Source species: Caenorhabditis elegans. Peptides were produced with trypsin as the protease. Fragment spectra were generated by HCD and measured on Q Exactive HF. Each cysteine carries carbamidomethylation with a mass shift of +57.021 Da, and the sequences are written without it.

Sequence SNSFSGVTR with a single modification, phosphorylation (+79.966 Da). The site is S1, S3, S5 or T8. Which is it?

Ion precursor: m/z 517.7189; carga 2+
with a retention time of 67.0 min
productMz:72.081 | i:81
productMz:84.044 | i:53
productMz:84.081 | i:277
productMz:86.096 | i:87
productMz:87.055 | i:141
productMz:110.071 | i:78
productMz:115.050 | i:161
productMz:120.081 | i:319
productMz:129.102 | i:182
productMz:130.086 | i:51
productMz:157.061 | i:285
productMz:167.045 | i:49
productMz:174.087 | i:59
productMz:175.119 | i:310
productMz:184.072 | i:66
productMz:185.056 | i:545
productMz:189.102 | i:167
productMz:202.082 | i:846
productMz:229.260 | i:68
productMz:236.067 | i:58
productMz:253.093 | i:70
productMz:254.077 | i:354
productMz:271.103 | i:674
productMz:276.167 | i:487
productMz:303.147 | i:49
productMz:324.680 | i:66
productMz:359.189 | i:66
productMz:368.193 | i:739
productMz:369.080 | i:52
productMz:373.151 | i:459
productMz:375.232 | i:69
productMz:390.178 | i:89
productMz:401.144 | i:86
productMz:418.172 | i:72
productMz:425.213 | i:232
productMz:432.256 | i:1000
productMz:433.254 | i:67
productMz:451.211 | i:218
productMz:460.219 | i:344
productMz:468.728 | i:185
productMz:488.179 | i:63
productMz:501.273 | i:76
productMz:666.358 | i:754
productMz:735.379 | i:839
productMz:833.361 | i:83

SNS(+79.97)FSGVTR, with S3 as the site. Placement on S3 fits b(2) at 202.082 and y(7) at 833.361; placement on S1 does not. On the basis of b(3) at 369.080 and y(6) at 666.358, the site that fits is S3, not S5. S3, not T8, is consistent with y(2) at 276.167, y(4) at 432.256 and y(6) at 666.358.

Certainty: 0.98
Ion assignments: immonium V at 72.081 | immonium N at 87.055 | immonium F at 120.081 | a(2) at 174.087 | y(1) at 175.119 | b(2)-H2O at 184.072 | b(2)-NH3 at 185.056 | b(2) at 202.082 | b(3)-H3PO4 at 271.103 | y(2) at 276.167 | y(6)-H2O++ at 324.680 | y(7)-H3PO4++ at 368.193 | b(3) at 369.080 | y(3) at 375.232 | b(4)-H3PO4 at 418.172 | y(8)-H3PO4++ at 425.213 | y(4) at 432.256 | precursor-H3PO4++ at 468.728 | y(5)-H2O at 501.273 | y(6) at 666.358 | y(7)-H3PO4 at 735.379 | y(7) at 833.361